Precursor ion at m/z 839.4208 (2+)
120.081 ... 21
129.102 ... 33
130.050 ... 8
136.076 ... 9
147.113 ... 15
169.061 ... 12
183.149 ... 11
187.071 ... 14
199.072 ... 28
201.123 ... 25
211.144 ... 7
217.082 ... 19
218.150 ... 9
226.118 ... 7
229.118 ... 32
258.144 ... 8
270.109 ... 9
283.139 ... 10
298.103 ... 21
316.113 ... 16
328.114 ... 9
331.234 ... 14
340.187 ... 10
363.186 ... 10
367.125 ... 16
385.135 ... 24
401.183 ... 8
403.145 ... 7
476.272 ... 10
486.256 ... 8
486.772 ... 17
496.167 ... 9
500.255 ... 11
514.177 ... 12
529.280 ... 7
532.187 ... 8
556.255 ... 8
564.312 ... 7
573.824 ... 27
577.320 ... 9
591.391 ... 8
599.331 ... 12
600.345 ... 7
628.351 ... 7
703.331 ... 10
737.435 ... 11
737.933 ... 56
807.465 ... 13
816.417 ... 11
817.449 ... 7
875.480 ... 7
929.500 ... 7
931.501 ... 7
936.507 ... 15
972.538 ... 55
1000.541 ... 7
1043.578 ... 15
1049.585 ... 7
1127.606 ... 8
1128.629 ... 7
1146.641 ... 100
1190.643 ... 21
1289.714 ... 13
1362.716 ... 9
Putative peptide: EGESEPLETDFILAK (fairly confident, 90%)
Mods: none
Formula: C74H116N16O28
Mass error: +7.5 ppm
Source protein: non-specific serine/threonine protein kinase (PSYICH_LOCUS4557, A0A9P0CR31)
Residues: 2444-2458
Protein's organism: Psylliodes chrysocephalus
Order not fixed by the main ion series: E1-G2, T9-D10, F11-I12
Interpreted peaks:
y1 147.113
y2 218.150
y3 331.234
y5 591.391
y7 807.465
y8 936.507
y9 1049.585
y10 1146.641
y10++ 573.824
y12 1362.716
b2 187.071
b3 316.113
b4 403.145
b5 532.187
y1-H2O 129.102
y2-NH3 201.123
y10-H2O 1128.629
b2-H2O 169.061
b3-H2O 298.103
b4-H2O 385.135
b5-H2O 514.177
internal EPL 340.187
internal PLETDF 703.331
imm F 120.081

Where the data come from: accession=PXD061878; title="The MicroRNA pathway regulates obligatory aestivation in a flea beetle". Organism of origin: Psylliodes chrysocephalus. Whole bodies of four females pooled, urea/thiourea extraction, chloroform/methanol precipitation, trypsin digestion in RapiGest, C18 StageTip cleanup; nano-LC reversed phase on Q Exactive HF, data-dependent top-10 HCD, label-free quantification in MaxQuant. Sample details: material: whole body, adult females (pool of 4). Digestion protease: trypsin. The peptide ions were fragmented by HCD.